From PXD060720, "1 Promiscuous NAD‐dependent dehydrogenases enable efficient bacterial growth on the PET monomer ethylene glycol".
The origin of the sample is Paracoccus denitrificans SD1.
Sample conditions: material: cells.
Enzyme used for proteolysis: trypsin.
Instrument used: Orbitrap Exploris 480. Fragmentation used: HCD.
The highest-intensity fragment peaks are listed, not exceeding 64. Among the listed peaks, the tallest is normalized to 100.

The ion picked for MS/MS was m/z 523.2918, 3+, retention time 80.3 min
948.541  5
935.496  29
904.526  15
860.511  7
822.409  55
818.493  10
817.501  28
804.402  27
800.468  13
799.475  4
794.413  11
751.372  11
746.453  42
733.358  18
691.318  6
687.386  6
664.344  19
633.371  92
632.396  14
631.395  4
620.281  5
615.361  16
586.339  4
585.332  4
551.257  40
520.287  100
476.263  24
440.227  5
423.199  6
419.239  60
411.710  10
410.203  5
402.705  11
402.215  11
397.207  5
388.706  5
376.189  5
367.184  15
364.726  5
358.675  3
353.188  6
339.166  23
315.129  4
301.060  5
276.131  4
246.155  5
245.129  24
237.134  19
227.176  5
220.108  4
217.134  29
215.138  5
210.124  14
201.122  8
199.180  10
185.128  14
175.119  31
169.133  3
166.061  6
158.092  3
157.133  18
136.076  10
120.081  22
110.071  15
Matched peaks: {"immonium H": 110.071, "immonium F": 120.081, "int(AL-CO)": 157.133, "y1-NH3": 158.092, "y1": 175.119, "int(AL)": 185.128, "int(LL-CO)": 199.180, "int(LS)": 201.122, "y3++": 210.124, "int(LT)": 215.138, "int(PF-CO)": 217.134, "int(LL)": 227.176, "b2": 237.134, "int(PF)": 245.129, "b5++": 276.131, "int(GEQ)": 315.129, "y6-H2O++": 364.726, "b7-H2O++": 367.184, "b7++": 376.189, "y3-NH3": 402.215, "b8-H2O++": 402.705, "b8++": 411.710, "y3": 419.239, "b4": 423.199, "y4": 520.287, "b5": 551.257, "y5-H2O": 615.361, "y5": 633.371, "b6": 664.344, "b7-H2O": 733.358, "y6": 746.453, "b7": 751.372, "a8": 794.413, "y7-H2O": 799.475, "y7-NH3": 800.468, "b8-H2O": 804.402, "y7": 817.501, "b8": 822.409, "y8": 904.526, "b9": 935.496}
Interpretation: VHGEQLSALLTPFR (0.99)
Mods: none | Chemical formula: C71H114N20O20 | Calculated monoisotopic mass: 1566.8518 Da | Intensity explained: 83% | Observed mass: 1566.854 Da | Residues whose order the peaks leave open: V1-H2, G3-E4, P12-F13